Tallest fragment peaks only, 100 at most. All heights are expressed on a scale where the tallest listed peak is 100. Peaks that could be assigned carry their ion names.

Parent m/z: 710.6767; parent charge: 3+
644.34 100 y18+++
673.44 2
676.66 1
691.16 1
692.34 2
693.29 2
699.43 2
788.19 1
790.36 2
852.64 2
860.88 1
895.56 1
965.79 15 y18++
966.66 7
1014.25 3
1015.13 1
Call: LSPEEIAEMIAEADPDKSGK (60%) or other (40%)
Measured neutral mass: 2129.008 Da

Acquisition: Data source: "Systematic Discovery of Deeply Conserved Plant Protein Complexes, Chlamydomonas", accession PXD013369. Taxonomy: Chlamydomonas reinhardtii. Recorded for this sample: run type: fraction series; strain: UTEX 2337 (cell wall-less); material: whole cells; extract: nuclear extract (CelLytic PN kit); method: size exclusion fractionation (BioSep-SEC-s4000), Orbitrap Fusion; fraction: 34. The protein sample was treated with trypsin for digestion. Fragments were measured at unit resolution, so match them within 0.5 m/z.